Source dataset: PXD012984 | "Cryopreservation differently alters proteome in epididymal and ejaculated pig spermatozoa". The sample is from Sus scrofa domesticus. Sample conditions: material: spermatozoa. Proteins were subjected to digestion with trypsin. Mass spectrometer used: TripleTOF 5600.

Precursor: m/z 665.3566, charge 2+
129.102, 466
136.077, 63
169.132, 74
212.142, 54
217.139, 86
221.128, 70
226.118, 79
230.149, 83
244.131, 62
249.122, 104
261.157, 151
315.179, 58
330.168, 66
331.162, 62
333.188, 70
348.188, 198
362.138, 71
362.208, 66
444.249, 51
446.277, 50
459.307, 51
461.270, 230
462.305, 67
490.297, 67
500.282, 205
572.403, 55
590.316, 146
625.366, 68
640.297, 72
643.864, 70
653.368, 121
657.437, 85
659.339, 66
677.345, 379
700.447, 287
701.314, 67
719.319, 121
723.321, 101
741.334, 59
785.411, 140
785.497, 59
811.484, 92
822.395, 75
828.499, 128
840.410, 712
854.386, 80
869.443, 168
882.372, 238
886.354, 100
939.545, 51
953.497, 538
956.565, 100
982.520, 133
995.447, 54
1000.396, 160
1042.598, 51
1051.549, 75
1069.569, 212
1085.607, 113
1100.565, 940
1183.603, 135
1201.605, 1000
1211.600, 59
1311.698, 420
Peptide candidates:
1. KTFLYSELSNK (confidence 0.99)
Error: +0.8 ppm; Share of listed intensity explained: 65%; Bonds covered: 10 of 10; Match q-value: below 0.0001; Order not shown by the fragments: none
Annotation:
129.102, 466 = y(1)-18
136.077, 63 = imm. Y
169.132, 74 = ?
212.142, 54 = b(2)-18
217.139, 86 = ?
221.128, 70 = int TF-28
226.118, 79 = ?
230.149, 83 = b(2)
244.131, 62 = y(2)-17
249.122, 104 = int TF
261.157, 151 = y(2)
315.179, 58 = ?
330.168, 66 = y(6)-18^2
331.162, 62 = y(3)-17
333.188, 70 = ?
348.188, 198 = y(3)
362.138, 71 = ?
362.208, 66 = int TFL
444.249, 51 = y(4)-17
446.277, 50 = ?
459.307, 51 = ?
461.270, 230 = y(4)
462.305, 67 = a(4)
490.297, 67 = b(4)
500.282, 205 = ?
572.403, 55 = ?
590.316, 146 = y(5)
625.366, 68 = ?
640.297, 72 = ?
643.864, 70 = ?
653.368, 121 = b(5)
657.437, 85 = ?
659.339, 66 = y(6)-18
677.345, 379 = y(6)
700.447, 287 = ?
701.314, 67 = ?
719.319, 121 = ?
723.321, 101 = ?
741.334, 59 = ?
785.411, 140 = ?
785.497, 59 = ?
811.484, 92 = ?
822.395, 75 = y(7)-18
828.499, 128 = ?
840.410, 712 = y(7)
854.386, 80 = ?
869.443, 168 = b(7)
882.372, 238 = ?
886.354, 100 = ?
939.545, 51 = ?
953.497, 538 = y(8)
956.565, 100 = ?
982.520, 133 = b(8)
995.447, 54 = ?
1000.396, 160 = ?
1042.598, 51 = ?
1051.549, 75 = b(9)-18
1069.569, 212 = b(9)
1085.607, 113 = ?
1100.565, 940 = y(9)
1183.603, 135 = b(10)
1201.605, 1000 = y(10)
1211.600, 59 = ?
1311.698, 420 = ?